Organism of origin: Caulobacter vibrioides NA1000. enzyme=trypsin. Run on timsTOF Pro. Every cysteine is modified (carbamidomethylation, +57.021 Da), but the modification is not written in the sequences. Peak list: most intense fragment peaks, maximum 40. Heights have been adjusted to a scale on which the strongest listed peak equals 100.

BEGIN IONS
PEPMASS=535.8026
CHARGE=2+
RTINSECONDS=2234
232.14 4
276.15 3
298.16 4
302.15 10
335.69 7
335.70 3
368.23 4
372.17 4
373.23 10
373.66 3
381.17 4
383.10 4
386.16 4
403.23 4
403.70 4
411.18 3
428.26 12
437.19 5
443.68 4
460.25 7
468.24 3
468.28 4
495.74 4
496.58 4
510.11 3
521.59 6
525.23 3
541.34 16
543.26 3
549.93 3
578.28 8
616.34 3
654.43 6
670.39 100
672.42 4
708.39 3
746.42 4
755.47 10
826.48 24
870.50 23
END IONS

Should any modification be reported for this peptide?
The answer is no.

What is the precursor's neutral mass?
M = (m/z − 1.00728) × 2 = 1069.591 Da.

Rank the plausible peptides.
LMGVPLVEGR
Certainty: fairly confident
Other possibilities: none

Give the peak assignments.
y(2) at 232.14 | b(3) at 302.15 | y(6) 2+ at 335.69 | y(4) at 460.25 | y(6) at 670.39 | y(8) at 826.48
Apparently also in the isolation window: SIDTLIPVGR (2+, m/z 535.81): y(4) at 428.26 | y(5) at 541.34 | y(6) at 654.43 | y(7) at 755.47 | y(8) at 870.50